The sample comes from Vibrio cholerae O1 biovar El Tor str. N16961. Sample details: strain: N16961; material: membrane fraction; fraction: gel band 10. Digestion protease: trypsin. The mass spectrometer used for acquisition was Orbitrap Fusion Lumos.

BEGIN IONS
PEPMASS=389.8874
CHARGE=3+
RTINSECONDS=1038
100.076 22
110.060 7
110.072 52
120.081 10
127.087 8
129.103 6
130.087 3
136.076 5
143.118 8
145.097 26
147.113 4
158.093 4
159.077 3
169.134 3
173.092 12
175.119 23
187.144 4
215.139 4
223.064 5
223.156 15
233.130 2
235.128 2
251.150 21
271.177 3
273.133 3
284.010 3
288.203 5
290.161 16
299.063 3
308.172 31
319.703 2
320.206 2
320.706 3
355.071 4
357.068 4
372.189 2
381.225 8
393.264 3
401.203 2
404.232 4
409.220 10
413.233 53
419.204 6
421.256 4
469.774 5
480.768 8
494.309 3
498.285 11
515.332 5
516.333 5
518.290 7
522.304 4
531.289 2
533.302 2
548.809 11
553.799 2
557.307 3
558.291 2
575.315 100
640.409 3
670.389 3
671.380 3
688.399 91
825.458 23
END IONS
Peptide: ATGLHLGETLR [near certain, 99%]
Modifications: none
Molecular formula: C50H86N16O16
Monoisotopic mass: 1166.6408 Da
Error: -0.3 ppm
Bond coverage: 9 of 10
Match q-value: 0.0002
Peak assignments:
110.072	imm(H)
145.097	a2
158.093	y1-NH3
159.077	internal TG
173.092	b2
175.119	y1
187.144	internal TL-CO
215.139	internal TL
223.156	internal LH-CO
251.150	internal LH
271.177	y2-NH3
288.203	y2
308.172	internal GLH
401.203	internal LGET
404.232	y7-H2O++
409.220	internal TGLH
413.233	y7++
421.256	internal GLHL
469.774	y8++
498.285	y9++
518.290	y4
548.809	y10++
557.307	y5-H2O
558.291	y5-NH3
575.315	y5
670.389	y6-H2O
688.399	y6
825.458	y7